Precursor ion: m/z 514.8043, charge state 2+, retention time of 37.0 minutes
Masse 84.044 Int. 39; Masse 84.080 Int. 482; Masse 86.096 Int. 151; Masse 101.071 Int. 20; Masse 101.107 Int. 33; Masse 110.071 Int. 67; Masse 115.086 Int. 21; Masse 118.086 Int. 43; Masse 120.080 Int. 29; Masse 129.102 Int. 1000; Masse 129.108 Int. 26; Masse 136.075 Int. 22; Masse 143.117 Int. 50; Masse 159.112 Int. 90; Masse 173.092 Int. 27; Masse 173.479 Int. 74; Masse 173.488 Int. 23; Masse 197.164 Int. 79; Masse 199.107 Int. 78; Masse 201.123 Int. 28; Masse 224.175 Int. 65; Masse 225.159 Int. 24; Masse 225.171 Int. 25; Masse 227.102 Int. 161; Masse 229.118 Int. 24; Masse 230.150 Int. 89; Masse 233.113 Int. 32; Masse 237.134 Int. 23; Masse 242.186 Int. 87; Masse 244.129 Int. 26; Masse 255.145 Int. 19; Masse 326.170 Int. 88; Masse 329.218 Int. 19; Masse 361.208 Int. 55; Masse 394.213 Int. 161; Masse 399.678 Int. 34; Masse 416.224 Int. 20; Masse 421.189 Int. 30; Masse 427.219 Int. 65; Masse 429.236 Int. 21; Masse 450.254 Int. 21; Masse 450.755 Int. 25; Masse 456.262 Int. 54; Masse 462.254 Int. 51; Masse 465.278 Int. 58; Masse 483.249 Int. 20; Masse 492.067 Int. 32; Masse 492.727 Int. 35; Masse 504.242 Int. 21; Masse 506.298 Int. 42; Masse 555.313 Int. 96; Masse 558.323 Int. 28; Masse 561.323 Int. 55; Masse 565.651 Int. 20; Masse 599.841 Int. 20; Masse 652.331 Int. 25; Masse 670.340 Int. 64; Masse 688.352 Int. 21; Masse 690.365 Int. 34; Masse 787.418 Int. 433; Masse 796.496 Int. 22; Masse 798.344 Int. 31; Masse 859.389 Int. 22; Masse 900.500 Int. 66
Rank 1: KLPEVTKDV (99%)
PTMs: none
Theoretical neutral mass: 1027.5914 Da
Explained intensity: 47%
Measured neutral mass: 1027.594 Da
Residues the ladder does not order: none
Assigned peaks:
84.044: imm(E-H2O)
84.080: imm(K-NH3)
86.096: imm(L/I)
101.107: a1
118.086: y1
224.175: b2-H2O
225.159: b2-NH3
233.113: y2
242.186: b2
326.170: int PEV
329.218: int VTK
361.208: y3
394.213: y7++
427.219: int PEVT
450.755: y8++
456.262: b8++
462.254: y4
555.313: int PEVTK
561.323: y5
670.340: int PEVTKD
690.365: y6
787.418: y7
796.496: b7
900.500: y8

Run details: The biological material was derived from Homo sapiens. Recorded for this sample: run type: fraction series; strain: SK-N-MC expressing HLA-A*02:01; material: cells; health: Ewing sarcoma; treatment: interferon gamma; dose: 100 IU/mL; time: 24 h; extract: HLA class I peptides (bb7.2 immunoprecipitation); fraction: 4. The samples were not digested with a protease. The peptide ions were fragmented by HCD; the mass spectrometer was Orbitrap Fusion.